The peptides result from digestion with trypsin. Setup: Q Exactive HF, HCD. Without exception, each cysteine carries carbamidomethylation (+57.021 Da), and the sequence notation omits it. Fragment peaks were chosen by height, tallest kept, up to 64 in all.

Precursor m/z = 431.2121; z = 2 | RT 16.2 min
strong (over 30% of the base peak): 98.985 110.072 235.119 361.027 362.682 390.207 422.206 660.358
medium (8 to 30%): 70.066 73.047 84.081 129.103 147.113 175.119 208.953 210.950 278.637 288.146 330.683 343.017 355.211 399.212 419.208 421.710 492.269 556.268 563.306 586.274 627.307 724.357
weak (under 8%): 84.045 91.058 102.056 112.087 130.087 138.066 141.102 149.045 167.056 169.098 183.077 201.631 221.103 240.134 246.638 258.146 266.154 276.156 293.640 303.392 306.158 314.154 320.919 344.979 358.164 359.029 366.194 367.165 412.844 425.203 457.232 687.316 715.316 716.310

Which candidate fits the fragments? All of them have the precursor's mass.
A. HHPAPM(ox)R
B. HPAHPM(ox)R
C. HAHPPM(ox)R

HPAHPM(ox)R, option B. How many b and y ions does each candidate match? 5 for A, 10 for B and 5 for C.

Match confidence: 99%
Annotated peaks: 110.072 [immonium H], 660.358 [y(6)-64], 235.119 [b(2)], 362.682 [y(6)^2+], 422.206 [precursor-18^2+], 288.146 [b(3)-18], 330.683 [y(6)-64^2+], 563.306 [y(5)-64], 175.119 [y(1)], 399.212 [precursor-64^2+], 724.357 [y(6)], 419.208 [y(3)], 492.269 [y(4)-64], 70.066 [immonium P], 556.268 [y(4)], 278.637 [y(4)^2+], 627.307 [y(5)], 355.211 [y(3)-64], 306.158 [b(3)], 112.087 [immonium R-17], 246.638 [y(4)-64^2+], 141.102 [int PA-28], 314.154 [y(5)^2+], 169.098 [int PA], 425.203 [b(4)-18]